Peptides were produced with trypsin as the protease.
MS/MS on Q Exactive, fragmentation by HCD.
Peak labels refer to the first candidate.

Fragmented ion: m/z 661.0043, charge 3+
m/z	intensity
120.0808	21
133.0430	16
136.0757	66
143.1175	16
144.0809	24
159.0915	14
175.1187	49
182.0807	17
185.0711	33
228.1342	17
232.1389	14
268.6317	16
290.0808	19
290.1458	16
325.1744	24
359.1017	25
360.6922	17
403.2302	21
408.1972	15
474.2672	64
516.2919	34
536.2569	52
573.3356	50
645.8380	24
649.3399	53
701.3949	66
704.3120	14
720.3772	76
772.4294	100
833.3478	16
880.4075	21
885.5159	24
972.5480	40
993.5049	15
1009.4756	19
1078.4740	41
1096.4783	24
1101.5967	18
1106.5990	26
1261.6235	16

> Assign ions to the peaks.
y1 +R 175.1187
y2 +D 290.1458
y3 +L 403.2302
y4 +A 474.2672
y5 +V 573.3356
y6 +Q 701.3949
y7 +A 772.4294
y8 +L 885.5159
y9 +S 972.5480
y10 +E 1101.5967
y11 +C[+57.0215] 1261.6235
b4 408.1972
b5 +Q 536.2569
b5^2+ 268.6317
b6 +L 649.3399
b6^2+ 325.1744
b7 +A 720.3772
b7^2+ 360.6922
b8 +C[+57.0215] 880.4075
b10 +ES 1096.4783
b10-H2O 1078.4740
int(VQ) 228.1342
int(C[+57.0215]E) 290.0808
C(cam) immonium 133.0430

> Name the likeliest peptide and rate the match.
HGNVQLAC[+57.0215]ESLAQVALDR 99%

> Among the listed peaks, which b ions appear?
b4, b5, b6, b7, b8 and b10.